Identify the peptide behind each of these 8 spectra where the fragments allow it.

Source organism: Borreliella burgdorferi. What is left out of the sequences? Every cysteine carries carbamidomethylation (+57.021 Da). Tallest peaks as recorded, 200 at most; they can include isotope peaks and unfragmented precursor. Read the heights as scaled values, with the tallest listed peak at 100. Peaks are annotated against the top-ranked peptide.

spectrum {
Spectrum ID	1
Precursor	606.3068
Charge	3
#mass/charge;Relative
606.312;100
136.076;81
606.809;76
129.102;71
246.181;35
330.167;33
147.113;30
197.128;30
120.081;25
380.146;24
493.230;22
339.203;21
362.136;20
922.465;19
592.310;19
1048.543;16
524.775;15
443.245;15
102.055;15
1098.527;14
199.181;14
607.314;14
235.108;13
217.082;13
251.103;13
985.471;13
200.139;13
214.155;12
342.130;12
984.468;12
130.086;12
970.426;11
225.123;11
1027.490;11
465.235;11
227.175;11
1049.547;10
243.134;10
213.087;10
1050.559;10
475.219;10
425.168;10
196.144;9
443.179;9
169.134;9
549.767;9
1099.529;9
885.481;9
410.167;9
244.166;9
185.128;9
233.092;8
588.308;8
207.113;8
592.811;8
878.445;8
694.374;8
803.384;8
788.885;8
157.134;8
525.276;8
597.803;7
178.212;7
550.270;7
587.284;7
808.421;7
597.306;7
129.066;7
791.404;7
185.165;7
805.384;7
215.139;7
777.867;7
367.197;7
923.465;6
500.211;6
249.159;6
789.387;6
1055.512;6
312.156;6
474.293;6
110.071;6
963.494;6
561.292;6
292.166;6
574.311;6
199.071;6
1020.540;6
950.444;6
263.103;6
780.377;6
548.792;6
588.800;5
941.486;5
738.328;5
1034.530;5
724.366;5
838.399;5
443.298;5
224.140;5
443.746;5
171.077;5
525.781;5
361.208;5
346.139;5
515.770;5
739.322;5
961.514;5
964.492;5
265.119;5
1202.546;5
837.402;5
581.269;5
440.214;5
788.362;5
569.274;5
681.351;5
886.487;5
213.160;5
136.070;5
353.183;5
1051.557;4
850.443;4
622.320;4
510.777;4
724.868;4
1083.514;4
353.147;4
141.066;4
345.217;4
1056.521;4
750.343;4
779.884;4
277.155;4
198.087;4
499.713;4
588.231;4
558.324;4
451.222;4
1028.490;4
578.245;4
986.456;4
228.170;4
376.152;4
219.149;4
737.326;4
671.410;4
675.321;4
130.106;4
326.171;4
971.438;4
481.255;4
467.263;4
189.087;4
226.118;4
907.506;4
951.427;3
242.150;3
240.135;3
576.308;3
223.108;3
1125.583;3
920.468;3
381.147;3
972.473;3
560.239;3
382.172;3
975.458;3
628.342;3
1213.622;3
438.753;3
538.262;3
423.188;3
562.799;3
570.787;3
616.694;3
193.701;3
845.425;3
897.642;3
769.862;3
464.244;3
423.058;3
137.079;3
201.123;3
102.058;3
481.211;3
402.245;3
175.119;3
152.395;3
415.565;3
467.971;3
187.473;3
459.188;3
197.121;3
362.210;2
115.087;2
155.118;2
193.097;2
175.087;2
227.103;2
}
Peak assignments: none
Peptide: no reliable match

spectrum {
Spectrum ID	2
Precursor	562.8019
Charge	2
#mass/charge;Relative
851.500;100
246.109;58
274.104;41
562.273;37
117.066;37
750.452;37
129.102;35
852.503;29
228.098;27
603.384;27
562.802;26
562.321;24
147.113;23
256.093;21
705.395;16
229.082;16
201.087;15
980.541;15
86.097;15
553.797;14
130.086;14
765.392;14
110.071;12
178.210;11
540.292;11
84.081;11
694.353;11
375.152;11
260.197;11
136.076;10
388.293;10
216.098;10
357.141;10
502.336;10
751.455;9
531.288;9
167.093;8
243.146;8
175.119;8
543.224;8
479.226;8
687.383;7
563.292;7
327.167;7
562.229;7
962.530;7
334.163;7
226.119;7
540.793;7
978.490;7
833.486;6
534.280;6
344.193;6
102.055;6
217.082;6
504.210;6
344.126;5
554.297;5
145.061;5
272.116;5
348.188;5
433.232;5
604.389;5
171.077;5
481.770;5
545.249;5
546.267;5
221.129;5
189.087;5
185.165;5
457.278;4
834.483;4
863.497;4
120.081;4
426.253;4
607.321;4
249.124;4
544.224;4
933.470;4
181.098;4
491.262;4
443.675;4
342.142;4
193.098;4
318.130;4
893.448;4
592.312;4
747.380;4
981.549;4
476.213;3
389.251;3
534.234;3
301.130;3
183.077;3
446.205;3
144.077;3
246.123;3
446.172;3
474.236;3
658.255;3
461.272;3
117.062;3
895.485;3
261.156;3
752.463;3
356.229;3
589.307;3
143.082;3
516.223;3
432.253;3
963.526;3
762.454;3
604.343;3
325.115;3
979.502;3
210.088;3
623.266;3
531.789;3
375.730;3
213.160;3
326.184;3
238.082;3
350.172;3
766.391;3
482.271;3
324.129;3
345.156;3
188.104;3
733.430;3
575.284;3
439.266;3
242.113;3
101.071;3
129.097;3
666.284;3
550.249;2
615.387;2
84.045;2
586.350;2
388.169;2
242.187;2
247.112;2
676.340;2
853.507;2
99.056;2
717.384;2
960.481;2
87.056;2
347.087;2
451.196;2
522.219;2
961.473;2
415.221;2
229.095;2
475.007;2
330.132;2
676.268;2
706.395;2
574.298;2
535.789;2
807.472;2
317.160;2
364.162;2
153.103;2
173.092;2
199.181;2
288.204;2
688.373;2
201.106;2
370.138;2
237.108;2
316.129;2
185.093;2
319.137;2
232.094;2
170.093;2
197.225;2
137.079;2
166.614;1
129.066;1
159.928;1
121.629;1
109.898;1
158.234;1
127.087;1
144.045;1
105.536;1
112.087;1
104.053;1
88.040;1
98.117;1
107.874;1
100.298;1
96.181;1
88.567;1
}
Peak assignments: none
Peptide: no reliable match

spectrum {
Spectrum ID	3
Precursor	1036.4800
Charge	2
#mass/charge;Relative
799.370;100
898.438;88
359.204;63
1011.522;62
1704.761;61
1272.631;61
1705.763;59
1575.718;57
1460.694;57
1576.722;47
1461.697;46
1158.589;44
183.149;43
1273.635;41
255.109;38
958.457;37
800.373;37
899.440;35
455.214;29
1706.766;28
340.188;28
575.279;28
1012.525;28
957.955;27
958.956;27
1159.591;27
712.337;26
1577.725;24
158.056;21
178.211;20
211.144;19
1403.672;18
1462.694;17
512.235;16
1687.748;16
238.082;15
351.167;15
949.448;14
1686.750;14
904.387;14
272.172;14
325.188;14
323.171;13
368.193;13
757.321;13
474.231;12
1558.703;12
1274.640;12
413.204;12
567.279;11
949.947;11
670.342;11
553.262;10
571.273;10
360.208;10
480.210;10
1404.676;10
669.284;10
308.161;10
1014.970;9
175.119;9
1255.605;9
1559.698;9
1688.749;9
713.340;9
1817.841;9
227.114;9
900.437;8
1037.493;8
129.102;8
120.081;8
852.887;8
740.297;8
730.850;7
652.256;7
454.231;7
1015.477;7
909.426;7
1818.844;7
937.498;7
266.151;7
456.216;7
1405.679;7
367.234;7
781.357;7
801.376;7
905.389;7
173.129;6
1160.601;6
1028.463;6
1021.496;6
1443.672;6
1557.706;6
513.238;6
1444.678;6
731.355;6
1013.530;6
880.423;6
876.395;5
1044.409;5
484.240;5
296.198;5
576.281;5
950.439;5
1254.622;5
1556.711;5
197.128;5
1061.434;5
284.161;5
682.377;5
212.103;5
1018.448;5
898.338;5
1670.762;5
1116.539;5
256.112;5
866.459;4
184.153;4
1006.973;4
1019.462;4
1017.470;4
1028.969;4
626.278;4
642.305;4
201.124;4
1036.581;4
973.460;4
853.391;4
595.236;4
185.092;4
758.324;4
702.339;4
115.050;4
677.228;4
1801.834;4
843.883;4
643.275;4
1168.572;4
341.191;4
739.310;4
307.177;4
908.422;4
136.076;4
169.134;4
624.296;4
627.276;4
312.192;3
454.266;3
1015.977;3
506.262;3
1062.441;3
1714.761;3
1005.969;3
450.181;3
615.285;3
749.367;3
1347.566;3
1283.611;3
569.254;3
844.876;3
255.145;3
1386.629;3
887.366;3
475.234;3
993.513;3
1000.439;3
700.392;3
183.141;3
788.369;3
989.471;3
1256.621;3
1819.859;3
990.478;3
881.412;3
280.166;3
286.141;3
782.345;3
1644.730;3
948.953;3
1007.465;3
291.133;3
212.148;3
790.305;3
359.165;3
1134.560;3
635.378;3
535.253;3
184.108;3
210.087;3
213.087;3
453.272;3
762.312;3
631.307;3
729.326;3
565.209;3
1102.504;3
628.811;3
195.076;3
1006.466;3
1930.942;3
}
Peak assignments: 175.119 y_1+, 272.172 y_2+, 359.204 y_3+, 474.231 y_4+, 575.279 y_5+, 712.337 y_6+, 799.370 y_7+, 898.438 y_8+, 1011.522 y_9+, 506.262 y_9++, 1158.589 y_10+, 1272.631 y_11+, 1403.672 y_12+, 702.339 y_12++, 1460.694 y_13+, 730.850 y_13++, 1575.718 y_14+, 788.369 y_14++, 1704.761 y_15+, 852.887 y_15++, 1817.841 y_16+, 909.426 y_16++, 957.955 y_17++, 1061.434 b_9+, 255.145 y_2-NH3+, 341.191 y_3-H2O+, 456.216 y_4-H2O+, 781.357 y_7-H2O+, 782.345 y_7-NH3+, 880.423 y_8-H2O+, 881.412 y_8-NH3+, 993.513 y_9-H2O+, 1254.622 y_11-H2O+, 1443.672 y_13-NH3+, 1557.706 y_14-H2O+, 1558.703 y_14-NH3+, 1686.750 y_15-H2O+, 1687.748 y_15-NH3+, 843.883 y_15-H2O++, 948.953 y_17-H2O++, 340.188 a_3+, 183.149 int PI-CO, 185.092 int SP, 211.144 int PI, 450.181 int GMNF, 455.214 int PIED, 512.235 int PIEDG, 643.275 int PIEDGM, 120.081 imm F, 184.153 int PI-CO iso1, 212.148 int PI iso1, 360.208 y_3+ iso1, 475.234 y_4+ iso1, 513.238 int PIEDG iso1, 576.281 y_5+ iso1, 713.340 y_6+ iso1, 731.355 y_13++ iso1, 800.373 y_7+ iso1, 801.376 y_7+ iso2, 853.391 y_15++ iso1, 899.440 y_8+ iso1, 900.437 y_8+ iso2, 958.457 y_17++ iso1, 958.956 y_17++ iso2, 1012.525 y_9+ iso1, 1013.530 y_9+ iso2, 1062.441 b_9+ iso1, 1159.591 y_10+ iso1, 1160.601 y_10+ iso2, 1273.635 y_11+ iso1, 1274.640 y_11+ iso2, 1404.676 y_12+ iso1, 1405.679 y_12+ iso2, 1444.678 y_13-NH3+ iso1, 1461.697 y_13+ iso1, 1462.694 y_13+ iso2, 1559.698 y_14-NH3+ iso1, 1576.722 y_14+ iso1, 1577.725 y_14+ iso2, 1688.749 y_15-NH3+ iso1, 1705.763 y_15+ iso1, 1706.766 y_15+ iso2, 1818.844 y_16+ iso1, 1819.859 y_16+ iso2
Peptide: [+42.0106]-N[+0.9840]PIEDGMNFIVSHTDSPR (prob. 0.75); else [+42.0106]-NPIEDGMNFIVSHTDSPR as its M+1 isotope (prob. 0.15)
Deamidation and a 13C precursor both add about 1 Da.

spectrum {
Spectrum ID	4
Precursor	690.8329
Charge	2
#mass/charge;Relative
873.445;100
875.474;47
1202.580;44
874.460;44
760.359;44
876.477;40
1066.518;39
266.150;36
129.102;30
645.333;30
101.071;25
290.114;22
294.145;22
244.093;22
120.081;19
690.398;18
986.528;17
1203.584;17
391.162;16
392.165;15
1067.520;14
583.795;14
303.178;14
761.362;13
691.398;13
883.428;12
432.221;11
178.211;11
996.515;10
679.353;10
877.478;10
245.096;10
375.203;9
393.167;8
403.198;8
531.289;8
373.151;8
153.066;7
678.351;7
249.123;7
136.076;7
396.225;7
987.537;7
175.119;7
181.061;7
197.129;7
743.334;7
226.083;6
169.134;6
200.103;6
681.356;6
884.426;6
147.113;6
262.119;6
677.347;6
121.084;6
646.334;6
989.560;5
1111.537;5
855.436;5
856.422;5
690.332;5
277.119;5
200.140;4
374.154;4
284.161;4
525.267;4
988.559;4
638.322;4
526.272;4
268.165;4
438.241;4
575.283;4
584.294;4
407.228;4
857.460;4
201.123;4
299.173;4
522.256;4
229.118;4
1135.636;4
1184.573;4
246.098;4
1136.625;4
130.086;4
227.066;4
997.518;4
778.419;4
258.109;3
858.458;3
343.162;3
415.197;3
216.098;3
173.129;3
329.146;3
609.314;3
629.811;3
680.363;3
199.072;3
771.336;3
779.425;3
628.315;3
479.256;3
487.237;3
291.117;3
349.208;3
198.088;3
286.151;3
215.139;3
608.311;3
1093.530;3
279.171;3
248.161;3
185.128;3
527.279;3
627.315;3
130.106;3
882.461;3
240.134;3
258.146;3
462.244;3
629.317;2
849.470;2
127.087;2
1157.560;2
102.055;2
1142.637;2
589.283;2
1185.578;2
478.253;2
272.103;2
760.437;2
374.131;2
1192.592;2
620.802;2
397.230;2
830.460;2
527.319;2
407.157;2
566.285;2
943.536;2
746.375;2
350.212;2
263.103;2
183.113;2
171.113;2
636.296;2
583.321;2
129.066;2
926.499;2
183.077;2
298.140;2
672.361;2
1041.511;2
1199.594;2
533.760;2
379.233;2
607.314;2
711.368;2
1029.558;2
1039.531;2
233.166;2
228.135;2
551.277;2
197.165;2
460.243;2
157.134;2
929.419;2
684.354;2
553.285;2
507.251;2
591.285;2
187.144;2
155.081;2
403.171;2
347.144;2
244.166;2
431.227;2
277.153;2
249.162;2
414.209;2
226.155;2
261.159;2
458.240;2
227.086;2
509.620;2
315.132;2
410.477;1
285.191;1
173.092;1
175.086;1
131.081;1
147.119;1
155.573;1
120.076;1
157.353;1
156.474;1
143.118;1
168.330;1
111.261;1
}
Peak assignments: 175.119 y_1+, 303.178 y_3+, 432.221 y_4+, 531.289 y_5+, 266.150 y_5++, 645.333 y_6+, 760.359 y_7+, 873.445 y_8+, 986.528 y_9+, 286.151 y_3-NH3+, 414.209 y_4-H2O+, 415.197 y_4-NH3+, 627.315 y_6-H2O+, 743.334 y_7-NH3+, 855.436 y_8-H2O+, 856.422 y_8-NH3+, 258.109 int EGA, 329.146 int DNV, 343.162 int LDN, 102.055 imm E, 628.315 y_6-H2O+ iso1, 629.317 y_6-H2O+ iso2, 646.334 y_6+ iso1, 761.362 y_7+ iso1, 874.460 y_8+ iso1, 875.474 y_8+ iso2, 876.477 y_8+ iso3, 987.537 y_9+ iso1
Peptide: [+42.0106]-M[+15.9949]W[+15.9949]ILDNVEGAR as its M+3 isotope (prob. 0.99)

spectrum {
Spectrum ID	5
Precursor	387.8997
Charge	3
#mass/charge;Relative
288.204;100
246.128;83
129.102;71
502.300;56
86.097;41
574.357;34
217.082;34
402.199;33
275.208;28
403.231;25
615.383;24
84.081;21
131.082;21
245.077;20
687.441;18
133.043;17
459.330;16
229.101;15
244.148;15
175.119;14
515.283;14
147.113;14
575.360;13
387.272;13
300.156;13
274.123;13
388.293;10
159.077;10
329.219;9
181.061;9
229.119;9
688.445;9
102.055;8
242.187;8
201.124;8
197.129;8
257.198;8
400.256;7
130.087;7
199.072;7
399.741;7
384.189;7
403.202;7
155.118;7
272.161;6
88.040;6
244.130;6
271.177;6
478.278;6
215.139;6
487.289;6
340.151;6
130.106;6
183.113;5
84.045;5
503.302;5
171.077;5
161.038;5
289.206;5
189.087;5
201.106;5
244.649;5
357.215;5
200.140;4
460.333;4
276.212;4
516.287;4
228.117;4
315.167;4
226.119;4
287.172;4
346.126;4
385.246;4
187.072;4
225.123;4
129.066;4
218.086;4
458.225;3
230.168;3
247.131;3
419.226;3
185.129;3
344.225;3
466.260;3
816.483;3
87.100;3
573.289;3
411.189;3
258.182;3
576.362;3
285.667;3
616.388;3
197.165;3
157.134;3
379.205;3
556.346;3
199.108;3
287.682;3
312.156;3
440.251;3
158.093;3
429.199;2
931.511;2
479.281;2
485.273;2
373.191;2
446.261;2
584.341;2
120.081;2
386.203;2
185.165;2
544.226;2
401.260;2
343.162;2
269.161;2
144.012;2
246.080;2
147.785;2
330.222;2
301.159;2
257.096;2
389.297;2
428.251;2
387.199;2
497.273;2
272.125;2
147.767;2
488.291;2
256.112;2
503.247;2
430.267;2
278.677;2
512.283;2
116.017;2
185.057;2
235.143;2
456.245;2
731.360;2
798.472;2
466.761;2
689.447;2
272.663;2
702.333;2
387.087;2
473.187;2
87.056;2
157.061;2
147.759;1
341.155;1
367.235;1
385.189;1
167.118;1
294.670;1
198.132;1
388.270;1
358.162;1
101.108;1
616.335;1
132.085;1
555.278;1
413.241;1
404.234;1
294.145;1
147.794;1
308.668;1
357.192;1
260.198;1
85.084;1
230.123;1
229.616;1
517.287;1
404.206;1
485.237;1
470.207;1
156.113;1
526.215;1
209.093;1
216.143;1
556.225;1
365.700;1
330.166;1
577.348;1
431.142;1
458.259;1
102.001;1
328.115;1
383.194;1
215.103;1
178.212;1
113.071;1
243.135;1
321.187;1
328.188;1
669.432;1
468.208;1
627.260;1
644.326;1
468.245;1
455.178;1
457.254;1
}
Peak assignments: 147.113 y_1+, 275.208 y_2+, 459.330 y_4+, 230.168 y_4++, 574.357 y_5+, 287.682 y_5++, 687.441 y_6+, 344.225 y_6++, 244.130 b_2+, 386.203 b_7++, 129.102 y_1-H2O+, 130.087 y_1-NH3+, 257.198 y_2-H2O+, 258.182 y_2-NH3+, 226.119 b_2-H2O+, 171.077 b_3-H2O++, 101.108 a_1+, 84.081 imm K-NH3, 86.097 imm L/I, 88.040 imm D, 85.084 imm K-NH3 iso1, 87.100 imm L/I iso1, 130.106 y_1-H2O+ iso1, 276.212 y_2+ iso1, 460.333 y_4+ iso1, 575.360 y_5+ iso1, 576.362 y_5+ iso2, 688.445 y_6+ iso1, 689.447 y_6+ iso2
Peptide: KDDLLN[+0.9840]AIKK as its M+3 isotope (prob. 0.99)

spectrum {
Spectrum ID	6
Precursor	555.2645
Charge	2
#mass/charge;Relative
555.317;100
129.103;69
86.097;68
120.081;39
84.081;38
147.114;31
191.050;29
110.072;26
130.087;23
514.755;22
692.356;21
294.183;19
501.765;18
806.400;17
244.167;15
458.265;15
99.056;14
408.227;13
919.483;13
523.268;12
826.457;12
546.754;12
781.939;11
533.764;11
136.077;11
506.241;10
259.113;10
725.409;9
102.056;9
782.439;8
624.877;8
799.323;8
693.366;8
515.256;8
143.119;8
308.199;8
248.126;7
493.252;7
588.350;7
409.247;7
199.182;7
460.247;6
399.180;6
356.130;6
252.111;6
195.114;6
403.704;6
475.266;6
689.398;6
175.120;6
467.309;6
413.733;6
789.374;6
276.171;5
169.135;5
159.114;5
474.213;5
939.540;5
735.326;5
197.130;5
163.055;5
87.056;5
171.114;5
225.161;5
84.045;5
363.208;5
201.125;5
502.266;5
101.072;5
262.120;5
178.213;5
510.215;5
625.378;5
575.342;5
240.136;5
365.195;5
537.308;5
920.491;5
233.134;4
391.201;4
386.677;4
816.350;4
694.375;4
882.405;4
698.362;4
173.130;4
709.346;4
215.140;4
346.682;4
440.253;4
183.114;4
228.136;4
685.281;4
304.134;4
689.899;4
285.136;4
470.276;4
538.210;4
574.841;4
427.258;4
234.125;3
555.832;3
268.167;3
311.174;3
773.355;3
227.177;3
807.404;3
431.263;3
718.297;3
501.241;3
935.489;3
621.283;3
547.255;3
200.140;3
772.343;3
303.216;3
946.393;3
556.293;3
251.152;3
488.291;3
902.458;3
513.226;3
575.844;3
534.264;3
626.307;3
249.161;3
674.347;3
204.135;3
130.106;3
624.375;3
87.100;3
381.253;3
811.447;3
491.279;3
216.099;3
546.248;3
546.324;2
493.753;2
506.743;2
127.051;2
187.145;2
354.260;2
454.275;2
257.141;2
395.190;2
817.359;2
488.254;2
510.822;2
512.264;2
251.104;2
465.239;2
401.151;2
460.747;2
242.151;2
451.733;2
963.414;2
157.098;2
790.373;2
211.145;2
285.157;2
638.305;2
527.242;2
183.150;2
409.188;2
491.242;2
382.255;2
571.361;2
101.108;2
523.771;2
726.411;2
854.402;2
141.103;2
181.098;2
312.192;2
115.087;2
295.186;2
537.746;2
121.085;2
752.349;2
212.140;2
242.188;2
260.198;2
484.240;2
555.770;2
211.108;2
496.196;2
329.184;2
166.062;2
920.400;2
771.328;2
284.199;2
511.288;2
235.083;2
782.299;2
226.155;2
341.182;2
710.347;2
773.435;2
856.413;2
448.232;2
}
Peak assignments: 147.114 y_1+, 294.183 y_2+, 408.227 y_3+, 692.356 y_5+, 346.682 y_5++, 806.400 y_6+, 403.704 y_6++, 919.483 y_7+, 460.247 y_7++, 129.103 y_1-H2O+, 130.087 y_1-NH3+, 276.171 y_2-H2O+, 391.201 y_3-NH3+, 789.374 y_6-NH3+, 395.190 y_6-NH3++, 902.458 y_7-NH3+, 451.733 y_7-NH3++, 365.195 int LNH, 399.180 int NHF, 409.188 int FNF, 512.264 int LNHF, 513.226 int NHFN, 546.248 int HFNF, 84.081 imm K-NH3, 86.097 imm L/I, 87.056 imm N, 101.108 imm K, 110.072 imm H, 120.081 imm F, 87.100 imm L/I iso1, 121.085 imm F iso1, 130.106 y_1-H2O+ iso1, 295.186 y_2+ iso1, 460.747 y_7++ iso1, 547.255 int HFNF iso1, 693.366 y_5+ iso1, 694.375 y_5+ iso2, 790.373 y_6-NH3+ iso1, 807.404 y_6+ iso1, 920.491 y_7+ iso1
Peptide: [+42.0106]-M[+15.9949]LNHFNFK as its M+1 isotope (prob. 0.90)

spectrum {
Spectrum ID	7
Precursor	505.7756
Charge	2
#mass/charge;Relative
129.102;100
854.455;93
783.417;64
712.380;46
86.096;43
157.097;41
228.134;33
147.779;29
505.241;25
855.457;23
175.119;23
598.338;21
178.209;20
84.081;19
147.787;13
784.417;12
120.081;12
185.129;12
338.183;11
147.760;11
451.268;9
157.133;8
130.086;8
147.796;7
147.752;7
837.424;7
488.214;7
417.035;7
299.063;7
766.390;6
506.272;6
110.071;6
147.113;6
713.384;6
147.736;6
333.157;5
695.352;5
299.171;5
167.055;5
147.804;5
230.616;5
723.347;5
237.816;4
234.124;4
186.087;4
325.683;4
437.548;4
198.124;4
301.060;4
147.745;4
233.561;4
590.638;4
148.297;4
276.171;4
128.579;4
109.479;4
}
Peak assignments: 175.119 y_1+, 338.183 y_2+, 451.268 y_3+, 598.338 y_4+, 712.380 y_5+, 783.417 y_6+, 854.455 y_7+, 695.352 y_5-NH3+, 766.390 y_6-NH3+, 837.424 y_7-NH3+, 186.087 int AN, 333.157 int ANF, 86.096 imm L/I, 120.081 imm F, 713.384 y_5+ iso1, 784.417 y_6+ iso1, 855.457 y_7+ iso1
Peptide: [+42.0106]-IAANFLYR as its M+1 isotope (prob. 0.90)

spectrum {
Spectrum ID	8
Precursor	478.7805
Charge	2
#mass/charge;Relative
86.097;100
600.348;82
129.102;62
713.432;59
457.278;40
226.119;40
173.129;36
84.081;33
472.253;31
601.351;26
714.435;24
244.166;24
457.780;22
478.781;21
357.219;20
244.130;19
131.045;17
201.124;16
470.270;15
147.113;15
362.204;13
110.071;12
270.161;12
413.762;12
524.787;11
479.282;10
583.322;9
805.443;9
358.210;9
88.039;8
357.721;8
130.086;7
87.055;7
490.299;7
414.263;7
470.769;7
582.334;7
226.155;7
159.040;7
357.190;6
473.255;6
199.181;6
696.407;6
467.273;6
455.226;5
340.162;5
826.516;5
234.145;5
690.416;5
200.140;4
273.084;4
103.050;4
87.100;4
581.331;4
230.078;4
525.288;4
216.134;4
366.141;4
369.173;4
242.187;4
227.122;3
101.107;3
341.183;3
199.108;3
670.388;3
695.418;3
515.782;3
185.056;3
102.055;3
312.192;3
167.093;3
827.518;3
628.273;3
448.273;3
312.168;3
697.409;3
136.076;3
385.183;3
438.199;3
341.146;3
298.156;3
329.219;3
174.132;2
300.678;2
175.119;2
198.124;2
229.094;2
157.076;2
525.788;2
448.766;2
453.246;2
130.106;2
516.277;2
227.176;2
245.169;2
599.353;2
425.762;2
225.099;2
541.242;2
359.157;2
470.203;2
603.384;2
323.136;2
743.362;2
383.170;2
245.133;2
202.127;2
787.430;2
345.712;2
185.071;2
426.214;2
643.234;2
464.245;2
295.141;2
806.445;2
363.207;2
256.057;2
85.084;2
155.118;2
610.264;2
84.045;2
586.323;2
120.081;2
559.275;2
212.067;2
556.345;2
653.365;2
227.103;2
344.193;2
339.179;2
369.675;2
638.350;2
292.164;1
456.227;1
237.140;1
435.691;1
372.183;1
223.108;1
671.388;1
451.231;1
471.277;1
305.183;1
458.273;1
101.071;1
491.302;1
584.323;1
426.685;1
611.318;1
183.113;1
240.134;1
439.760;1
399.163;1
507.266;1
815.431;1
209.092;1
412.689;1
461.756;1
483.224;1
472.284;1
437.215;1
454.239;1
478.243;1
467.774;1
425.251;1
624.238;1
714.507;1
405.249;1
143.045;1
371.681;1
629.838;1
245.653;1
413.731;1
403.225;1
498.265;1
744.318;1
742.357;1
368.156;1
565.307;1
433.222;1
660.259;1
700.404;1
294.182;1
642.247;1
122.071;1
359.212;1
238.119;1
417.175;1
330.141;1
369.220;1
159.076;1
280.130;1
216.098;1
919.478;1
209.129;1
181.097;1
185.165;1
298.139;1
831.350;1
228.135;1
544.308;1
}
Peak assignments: 147.113 y_1+, 244.166 y_2+, 358.210 y_3+, 472.253 y_4+, 600.348 y_5+, 300.678 y_5++, 713.432 y_6+, 357.219 y_6++, 826.516 y_7+, 413.762 y_7++, 129.102 y_1-H2O+, 130.086 y_1-NH3+, 226.155 y_2-H2O+, 341.183 y_3-NH3+, 454.239 y_4-H2O+, 455.226 y_4-NH3+, 583.322 y_5-NH3+, 292.164 y_5-NH3++, 696.407 y_6-NH3+, 405.249 y_7-NH3++, 234.145 b_4-NH3++, 581.331 b_5-NH3+, 102.055 a_1+, 199.181 int LI-CO, 227.176 int LI, 229.094 int NN, 242.187 int IK, 357.190 int KNN, 470.270 int IKNN, 84.081 imm K-NH3, 86.097 imm L/I, 87.055 imm N, 101.107 imm K, 85.084 imm K-NH3 iso1, 87.100 imm L/I iso1, 130.106 y_1-H2O+ iso1, 245.169 y_2+ iso1, 357.721 y_6++ iso1, 359.212 y_3+ iso1, 414.263 y_7++ iso1, 456.227 y_4-NH3+ iso1, 471.277 int IKNN iso1, 473.255 y_4+ iso1, 582.334 b_5-NH3+ iso1, 584.323 y_5-NH3+ iso1, 601.351 y_5+ iso1, 697.409 y_6-NH3+ iso1, 714.435 y_6+ iso1, 827.518 y_7+ iso1
Peptide: [+42.0106]-SLIKNNPK as its M+1 isotope (prob. 0.90)